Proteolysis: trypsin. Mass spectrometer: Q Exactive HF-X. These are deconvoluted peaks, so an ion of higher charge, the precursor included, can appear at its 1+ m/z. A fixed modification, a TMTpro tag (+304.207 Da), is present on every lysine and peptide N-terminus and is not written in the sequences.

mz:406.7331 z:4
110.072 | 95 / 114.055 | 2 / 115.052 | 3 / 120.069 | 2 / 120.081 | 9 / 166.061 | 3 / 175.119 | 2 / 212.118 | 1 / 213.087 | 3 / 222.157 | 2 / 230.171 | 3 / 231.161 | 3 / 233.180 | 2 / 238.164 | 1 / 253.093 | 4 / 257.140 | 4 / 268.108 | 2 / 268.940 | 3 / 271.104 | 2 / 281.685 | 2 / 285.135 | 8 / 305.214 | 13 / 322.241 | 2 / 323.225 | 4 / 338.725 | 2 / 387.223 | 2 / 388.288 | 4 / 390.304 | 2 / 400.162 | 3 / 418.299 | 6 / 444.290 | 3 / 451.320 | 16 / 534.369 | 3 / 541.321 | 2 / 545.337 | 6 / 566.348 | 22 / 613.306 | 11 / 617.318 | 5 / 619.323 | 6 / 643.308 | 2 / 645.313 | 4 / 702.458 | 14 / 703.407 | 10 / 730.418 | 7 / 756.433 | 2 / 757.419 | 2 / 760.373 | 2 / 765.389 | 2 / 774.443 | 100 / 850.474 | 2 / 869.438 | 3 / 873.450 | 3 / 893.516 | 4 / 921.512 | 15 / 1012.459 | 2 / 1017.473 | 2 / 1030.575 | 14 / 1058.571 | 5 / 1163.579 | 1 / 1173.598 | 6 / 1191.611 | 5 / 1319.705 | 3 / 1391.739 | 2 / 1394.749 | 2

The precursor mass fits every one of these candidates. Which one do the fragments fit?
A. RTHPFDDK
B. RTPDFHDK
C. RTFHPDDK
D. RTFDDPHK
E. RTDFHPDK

B

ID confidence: confident
Peak assignments:
  110.072 Imm-H
  120.081 Imm-F
  213.087 int PD
  231.161 b1 2+
  253.093 int HD
  257.140 int FH-CO
  281.685 b2 2+
  285.135 int FH
  305.214 cleaved tag
  400.162 int DFH
  451.320 y1
  534.369 a2
  545.337 b2-NH3
  566.348 y2
  703.407 y3
  756.433 b4-H2O
  757.419 b4-NH3
  774.443 b4
  850.474 y4
  893.516 a5
  921.512 b5
  1030.575 a6
  1058.571 b6
  1173.598 b7